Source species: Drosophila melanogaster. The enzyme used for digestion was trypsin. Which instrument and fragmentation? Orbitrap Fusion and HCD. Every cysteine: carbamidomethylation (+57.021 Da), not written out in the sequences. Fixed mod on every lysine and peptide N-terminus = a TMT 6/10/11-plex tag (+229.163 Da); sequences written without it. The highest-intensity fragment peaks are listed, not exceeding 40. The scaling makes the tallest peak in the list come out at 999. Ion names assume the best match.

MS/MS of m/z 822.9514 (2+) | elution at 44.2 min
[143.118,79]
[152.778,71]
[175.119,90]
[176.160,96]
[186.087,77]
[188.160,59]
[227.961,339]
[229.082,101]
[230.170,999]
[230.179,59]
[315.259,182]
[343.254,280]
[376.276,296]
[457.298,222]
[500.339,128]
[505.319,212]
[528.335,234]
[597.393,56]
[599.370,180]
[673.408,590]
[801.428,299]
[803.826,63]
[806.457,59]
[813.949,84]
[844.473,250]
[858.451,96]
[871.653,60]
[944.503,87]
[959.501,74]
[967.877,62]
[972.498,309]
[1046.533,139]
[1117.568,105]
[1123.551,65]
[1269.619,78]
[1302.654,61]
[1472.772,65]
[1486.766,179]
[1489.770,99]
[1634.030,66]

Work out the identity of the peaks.
mz,ion
186.087,int. NA
230.170,cleaved tag
315.259,a1
343.254,b1
376.276,y1
457.298,b2
500.339,a3
505.319,y2
528.335,b3
599.370,b4
673.408,y4
801.428,b6
813.949,precursor-H2O²⁺
844.473,y6
858.451,b7
944.503,a8
959.501,y7
972.498,b8
1046.533,y8
1117.568,y9
1123.551,b10-NH3
1269.619,b11
1302.654,y11

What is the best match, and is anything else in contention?
- LNAASDGNPAEK (99%)

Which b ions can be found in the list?
b1, b2, b3, b4, b6, b7, b8 and b11.

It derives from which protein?
Protein no-on-transient A (nonA-l, Q7JPC7), residues 49 to 60.

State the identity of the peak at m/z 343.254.
The m/z 343.254 peak is b1, meaning the first residue (L), charge 1+.

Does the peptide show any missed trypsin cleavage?
None.